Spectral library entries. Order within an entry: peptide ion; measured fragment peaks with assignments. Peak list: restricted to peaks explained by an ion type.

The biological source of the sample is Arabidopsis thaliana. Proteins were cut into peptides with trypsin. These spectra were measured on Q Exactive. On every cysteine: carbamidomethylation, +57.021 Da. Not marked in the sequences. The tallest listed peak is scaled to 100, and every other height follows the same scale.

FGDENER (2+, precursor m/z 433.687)
120.082: 100 [imm(F)]
158.093: 1 [y1-NH3]
175.120: 10 [y1]
177.103: 7 [a2]
205.099: 6 [b2]
304.163: 1 [y2]
320.126: 1 [b3]
401.180: 1 [y3-NH3]
418.207: 9 [y3]
529.237: 4 [y4-H2O]
547.250: 16 [y4]
645.256: 1 [y5-NH3]
662.276: 19 [y5]
701.292: 3 [y6-H2O]
702.279: 3 [y6-NH3]
719.299: 57 [y6]
ID confidence: 99%

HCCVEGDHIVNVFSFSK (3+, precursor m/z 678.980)
120.082: 100 [imm(F)]
129.103: 56 [y1-H2O]
130.087: 18 [y1-NH3]
147.114: 30 [y1]
234.146: 33 [y2]
298.098: 30 [b2]
381.214: 18 [y3]
468.248: 24 [y4]
498.179: 79 [b8²⁺]
554.723: 17 [b9²⁺]
615.312: 25 [y5]
661.272: 32 [b11²⁺]
710.812: 23 [b12²⁺]
828.433: 25 [y7]
858.290: 79 [b7]
927.500: 53 [y8]
1040.575: 16 [y9]
ID confidence: 99%

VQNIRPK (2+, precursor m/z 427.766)
129.103: 50 [y1-H2O]
130.087: 9 [y1-NH3]
147.114: 22 [y1]
211.109: 17 [b2-NH3]
228.135: 10 [b2]
244.167: 24 [y2]
369.720: 28 [y6-NH3²⁺]
384.238: 8 [int. NIR]
400.267: 16 [y3]
513.354: 7 [y4]
610.370: 11 [y5-NH3]
627.397: 100 [y5]
738.425: 17 [y6-NH3]
755.449: 28 [y6]
ID confidence: 99%

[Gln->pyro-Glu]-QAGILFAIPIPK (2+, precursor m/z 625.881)
120.082: 22 [imm(F)]
129.103: 11 [y1-H2O]
147.113: 8 [y1]
183.077: 3 [b2]
183.151: 16 [int. IP-CO]
185.130: 2 [int. AI]
211.144: 10 [int. IP]
212.104: 2 [a3]
219.114: 2 [int. FA]
226.156: 12 [y2-H2O]
233.165: 9 [int. LF-CO]
244.167: 97 [y2]
261.160: 3 [int. LF]
325.188: 100 [a4]
332.197: 21 [int. LFA]
353.184: 64 [b4]
395.268: 3 [int. AIPI]
429.253: 13 [int. FAIP]
438.271: 4 [a5]
454.304: 61 [y4]
466.268: 31 [b5]
567.386: 11 [y5]
613.339: 14 [b6]
638.425: 21 [y6]
684.376: 4 [b7]
785.496: 37 [y7]
898.583: 21 [y8]
ID confidence: 99%

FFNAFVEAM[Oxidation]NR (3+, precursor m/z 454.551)
120.082: 100 [imm(F)]
158.093: 7 [y1-NH3]
175.119: 12 [y1]
186.088: 5 [int. NA]
201.124: 7 [int. VE-CO]
229.119: 5 [int. VE]
262.120: 10 [int. FN]
267.151: 17 [a2]
272.137: 6 [y2-NH3]
289.164: 11 [y2]
295.145: 14 [b2]
333.158: 23 [int. FNA]
372.200: 10 [y3-CH4SO]
409.189: 28 [b3]
436.200: 13 [y3]
443.240: 35 [y4-CH4SO]
452.228: 8 [a4]
463.201: 4 [b4-NH3]
480.227: 22 [b4]
507.237: 27 [y4]
572.282: 45 [y5-CH4SO]
599.297: 2 [a5]
618.271: 10 [y5-H2O]
627.297: 4 [b5]
636.280: 32 [y5]
671.350: 13 [y6-CH4SO]
735.345: 7 [y6]
ID confidence: 99%